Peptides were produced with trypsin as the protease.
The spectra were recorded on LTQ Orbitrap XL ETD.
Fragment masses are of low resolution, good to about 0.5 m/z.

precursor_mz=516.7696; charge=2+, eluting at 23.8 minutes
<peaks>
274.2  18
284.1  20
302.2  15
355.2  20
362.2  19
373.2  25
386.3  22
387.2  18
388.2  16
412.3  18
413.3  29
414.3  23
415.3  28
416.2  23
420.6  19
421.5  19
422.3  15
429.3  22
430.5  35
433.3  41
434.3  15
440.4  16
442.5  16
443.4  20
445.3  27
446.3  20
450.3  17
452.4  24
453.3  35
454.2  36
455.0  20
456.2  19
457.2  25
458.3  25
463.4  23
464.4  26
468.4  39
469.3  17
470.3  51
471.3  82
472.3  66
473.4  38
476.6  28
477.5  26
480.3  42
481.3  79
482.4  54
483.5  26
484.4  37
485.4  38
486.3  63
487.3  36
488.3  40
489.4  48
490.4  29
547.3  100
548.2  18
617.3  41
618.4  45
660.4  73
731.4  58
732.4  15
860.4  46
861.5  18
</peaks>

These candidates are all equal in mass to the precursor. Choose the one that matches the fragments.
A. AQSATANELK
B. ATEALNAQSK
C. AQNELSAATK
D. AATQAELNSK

Option B: ATEALNAQSK.

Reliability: high, 99%
Peak identities: [(274.2, "a3 or y5^2+"), (284.1, "b3-H2O"), (302.2, "b3"), (355.2, "b4-H2O"), (362.2, "y3"), (373.2, "b4"), (415.3, "y4-H2O"), (433.3, "y4"), (434.3, "y4 isotope"), (481.3, "y9^2+"), (486.3, "b5"), (547.3, "y5"), (548.2, "y5 isotope"), (660.4, "y6"), (731.4, "y7"), (732.4, "y7 isotope"), (860.4, "y8"), (861.5, "y8 isotope")]